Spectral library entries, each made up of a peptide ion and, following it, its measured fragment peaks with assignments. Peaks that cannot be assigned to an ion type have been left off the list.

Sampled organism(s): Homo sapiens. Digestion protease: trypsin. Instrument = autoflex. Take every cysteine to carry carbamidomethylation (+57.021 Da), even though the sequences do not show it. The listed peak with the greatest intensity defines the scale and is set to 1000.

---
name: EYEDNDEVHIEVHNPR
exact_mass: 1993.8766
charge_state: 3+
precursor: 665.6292
mz: [265.117,272.171,275.106,293.108,359.117,404.147,479.256,501.263,519.171,568.262,615.332,622.343,659.631,659.955,672.833,729.851,751.382,778.362,787.370,842.886,851.887,864.471,933.428,1001.533,1100.584]
intensity: [174,89,156,192,95,144,87,289,150,145,141,127,144,87,365,485,180,246,1000,396,688,262,129,250,87]
label: ["a2","y2","b2-18","b2","int. EDN","b3-18","int. EVHI","y8^2","b4-18","y14^3","y10^2","y5","precursor-18^3","precursor-17^3","y11^2","y12^2","y6","y13-18^2","y13^2","y14-18^2","y14^2","y7","y15^2","y8","y9"]
Match confidence: 0.99

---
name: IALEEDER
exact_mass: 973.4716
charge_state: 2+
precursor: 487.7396
mz: [304.159,531.207,548.230,659.254,677.272,790.354,843.388,844.367,861.394]
intensity: [242,55,357,100,646,1000,74,35,829]
label: ["y2","y4-17","y4","y5-18","y5","y6","y7-18","y7-17","y7"]
Match confidence: 0.99